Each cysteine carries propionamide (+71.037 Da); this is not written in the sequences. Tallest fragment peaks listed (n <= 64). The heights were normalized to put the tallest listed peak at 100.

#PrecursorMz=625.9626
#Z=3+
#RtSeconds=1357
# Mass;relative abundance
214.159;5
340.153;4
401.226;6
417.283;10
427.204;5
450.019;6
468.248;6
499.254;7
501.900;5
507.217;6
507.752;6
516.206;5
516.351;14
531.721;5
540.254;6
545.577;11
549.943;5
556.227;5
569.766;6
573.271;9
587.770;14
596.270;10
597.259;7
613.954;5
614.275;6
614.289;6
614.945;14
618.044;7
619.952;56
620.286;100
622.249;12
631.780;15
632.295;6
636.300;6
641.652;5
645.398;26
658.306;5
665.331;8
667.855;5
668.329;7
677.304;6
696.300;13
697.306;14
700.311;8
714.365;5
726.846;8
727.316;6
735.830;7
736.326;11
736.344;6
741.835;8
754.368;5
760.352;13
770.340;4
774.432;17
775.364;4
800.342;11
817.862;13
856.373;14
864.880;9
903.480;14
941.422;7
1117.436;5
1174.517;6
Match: QLDKEASYYRDECGK
Assignment confidence: almost certain
Modifications: only the fixed ones | Precursor error: +10.2 ppm | Explained intensity: 44% | Cleavages seen: 8 of 14 | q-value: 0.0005 | Protein: ERC protein 2 (ERC2, O15083) | Order taken from the database: Q1-L2, S7-Y8, Y9-R10, E12-K15
Fragment annotation: {"p-NH3+++": 620.286, "p-H2O+++": 619.952, "y10++": 631.780, "b14-H2O++": 856.373, "y12++": 760.352, "y13++": 817.862, "y11++": 696.300, "y5": 622.249, "y13+++": 545.577, "y9++": 596.270, "b6-NH3": 668.329, "y7": 941.422, "b4-NH3": 468.248, "y4": 507.217, "b7-H2O": 754.368, "b3-NH3": 340.153}

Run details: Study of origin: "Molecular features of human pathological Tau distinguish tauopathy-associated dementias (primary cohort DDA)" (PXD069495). The analysed material came from Homo sapiens. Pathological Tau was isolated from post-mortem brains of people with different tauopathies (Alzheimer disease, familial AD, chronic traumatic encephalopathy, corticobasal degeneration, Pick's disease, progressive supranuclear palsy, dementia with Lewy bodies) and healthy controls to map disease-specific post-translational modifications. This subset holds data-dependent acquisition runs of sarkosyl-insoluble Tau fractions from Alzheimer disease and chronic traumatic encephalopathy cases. Sample details: material: cerebral cortex; clinical group: Alzheimer disease; extract: sarkosyl-insoluble fraction. Protease for the digest: trypsin. For these measurements the instrument was timsTOF Pro.